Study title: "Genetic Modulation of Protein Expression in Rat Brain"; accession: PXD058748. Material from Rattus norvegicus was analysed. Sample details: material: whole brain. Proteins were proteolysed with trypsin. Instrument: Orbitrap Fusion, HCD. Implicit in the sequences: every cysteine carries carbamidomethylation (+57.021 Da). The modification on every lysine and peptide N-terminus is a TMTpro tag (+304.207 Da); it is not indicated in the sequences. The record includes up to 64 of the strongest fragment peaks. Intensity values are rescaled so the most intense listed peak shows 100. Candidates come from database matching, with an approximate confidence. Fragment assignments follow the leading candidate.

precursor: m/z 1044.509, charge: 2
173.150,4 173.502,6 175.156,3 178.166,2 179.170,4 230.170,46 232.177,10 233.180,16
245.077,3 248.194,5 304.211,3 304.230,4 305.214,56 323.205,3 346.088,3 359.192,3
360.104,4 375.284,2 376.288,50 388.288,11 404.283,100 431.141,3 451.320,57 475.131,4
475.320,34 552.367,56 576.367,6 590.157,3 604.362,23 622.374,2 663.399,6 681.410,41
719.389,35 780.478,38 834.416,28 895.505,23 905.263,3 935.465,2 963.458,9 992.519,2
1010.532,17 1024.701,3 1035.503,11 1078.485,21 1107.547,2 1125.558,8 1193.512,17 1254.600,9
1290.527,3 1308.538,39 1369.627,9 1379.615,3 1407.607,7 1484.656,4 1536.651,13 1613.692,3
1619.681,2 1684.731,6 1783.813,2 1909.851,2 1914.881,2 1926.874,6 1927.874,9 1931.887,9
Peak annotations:
y1 +K: 451.32
y2 +T: 552.37
y3 +E: 681.41
y4 +V: 780.48
y5 +D: 895.51
y6 +D: 1010.53
y7 +D: 1125.56
y8 +E: 1254.60
y9 +D: 1369.63
y10 +D: 1484.66
y11 +E: 1613.69
y12 +A: 1684.73
b1 +V: 404.28
b2 +A: 475.32
b3 +E: 604.36
b4 +D: 719.39
b5 +D: 834.42
b6 +E: 963.46
b7 +D: 1078.49
b8 +D: 1193.51
b9 +D: 1308.54
b10 +V: 1407.61
b11 +E: 1536.65
y3-H2O: 663.40
y6-H2O: 992.52
y7-H2O: 1107.55
b9-H2O: 1290.53
b12-H2O: 1619.68
a1: 376.29
a3: 576.37
a6: 935.47
a10: 1379.62
prec-H2O^2+: 1035.50
internal ED: 245.08
internal DDD: 346.09
internal EDD: 360.10
internal AEDD: 431.14
internal DDED: 475.13
intact tag: 305.21
Sequences that fit:
1) VAEDDEDDDVETK | 99%
Chemical formula: C74[13C]14H140N16[15N]4O37 | Calculated mass: 2087.0039 Da | Matched intensity: 82% | Cleavages seen: 12 of 12 | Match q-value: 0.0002 | Observed mass: 2087.003 Da